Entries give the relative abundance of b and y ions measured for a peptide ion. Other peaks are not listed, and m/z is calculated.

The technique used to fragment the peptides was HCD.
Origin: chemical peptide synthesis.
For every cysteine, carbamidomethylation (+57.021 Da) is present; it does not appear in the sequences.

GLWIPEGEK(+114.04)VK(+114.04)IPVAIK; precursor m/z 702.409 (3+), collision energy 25
171.113; 0.020 b2 | 331.234; 0.010 y3 | 357.192; 0.250 b3 | 470.276; 0.050 b4 | 527.355; 0.050 y5 |
705.427; 0.030 y11^2 | 769.949; 0.010 y12^2 | 818.475; 1.000 y13^2 | 875.017; 0.150 y14^2 | 882.577; 0.020 y7 |
968.057; 0.040 y15^2

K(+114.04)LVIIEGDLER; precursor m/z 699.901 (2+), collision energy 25
304.162; 0.030 y2 | 356.229; 0.310 b2 | 417.246; 0.080 y3 | 455.298; 0.590 b3 | 568.382; 0.280 b4 |
589.294; 0.160 y5 | 681.466; 0.170 b5 | 718.337; 0.310 y6 | 810.508; 0.060 b6 | 831.421; 0.590 y7 |
944.505; 0.890 y8 | 982.557; 0.030 b8 | 1043.573; 1.000 y9 | 1156.657; 0.100 y10

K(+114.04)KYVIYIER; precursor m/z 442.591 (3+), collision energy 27
175.119; 0.070 y1 | 209.126; 0.020 y3^2 | 290.658; 0.110 y4^2 | 304.162; 0.140 y2 | 317.190; 0.030 b4^2 |
347.200; 0.020 y5^2 | 371.240; 0.040 b2 | 373.732; 0.030 b5^2 | 417.246; 0.410 y3 | 534.303; 0.080 b3 |
542.313; 0.020 y8^2 | 580.309; 1.000 y4 | 633.372; 0.390 b4 | 693.393; 0.210 y5 | 746.456; 0.130 b5 |
792.461; 0.030 y6 | 909.519; 0.020 b6 | 955.525; 0.060 y7 | 1083.620; 0.010 y8

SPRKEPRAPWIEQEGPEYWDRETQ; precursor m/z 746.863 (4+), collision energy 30
147.076; 0.290 y1 | 248.124; 0.120 y2 | 341.193; 0.020 b3 | 402.556; 0.020 b10^3 | 417.691; 0.050 y6^2 |
426.246; 0.020 b7^2 | 440.251; 0.020 b11^3 | 461.764; 0.020 b8^2 | 469.288; 0.010 b4 | 483.265; 0.060 b12^3 |
499.222; 0.050 y7^2 | 525.951; 0.070 b13^3 | 533.268; 0.170 y4 | 568.965; 0.040 b14^3 | 587.973; 0.070 b15^3 |
598.331; 0.160 b5 | 612.270; 0.290 y9^2 | 620.323; 0.020 b16^3 | 640.781; 0.040 y10^2 | 648.295; 0.450 y5 |
659.873; 0.390 b11^2 | 663.338; 0.040 b17^3 | 724.394; 0.600 b12^2 | 779.719; 0.010 b19^3 | 788.423; 0.390 b13^2 |
834.374; 0.730 y6 | 852.944; 0.560 b14^2 | 870.095; 0.050 b21^3 | 881.455; 1.000 b15^2 | 913.109; 0.110 b22^3 |
946.791; 0.130 b23^3 | 994.503; 0.440 b17^2 | 997.437; 0.400 y7 | 1076.035; 0.090 b18^2 | 1126.480; 0.100 y8 |
1223.533; 0.130 y9 | 1280.554; 0.080 y10 | 1409.597; 0.020 y11

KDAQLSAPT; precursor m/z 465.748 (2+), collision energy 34
120.066; 0.060 y1 | 217.118; 1.000 y2 | 244.129; 0.050 b2 | 288.155; 0.050 y3 | 315.166; 0.050 b3 |
322.174; 0.020 b6^2 | 443.225; 0.040 b4 | 556.309; 0.060 b5 | 643.341; 0.040 b6 | 714.378; 0.220 b7

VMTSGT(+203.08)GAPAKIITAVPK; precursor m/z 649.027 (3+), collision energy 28
147.113; 0.040 y1 | 231.116; 0.280 b2 | 244.166; 1.000 y2 | 332.164; 0.070 b3 | 343.234; 0.050 y3 |
414.271; 0.010 y4 | 419.196; 0.010 b4 | 476.217; 0.020 b5 | 515.319; 0.040 y5 | 519.340; 0.050 y10^2 |
554.858; 0.010 y11^2 | 583.369; 0.040 y12^2 | 628.403; 0.020 y6 | 741.487; 0.010 y7 | 763.943; 0.010 y14^2 |
807.459; 0.040 y15^2 | 857.983; 0.110 y16^2 | 1037.672; 0.210 y10 | 1108.709; 0.040 y11 | 1165.730; 0.070 y12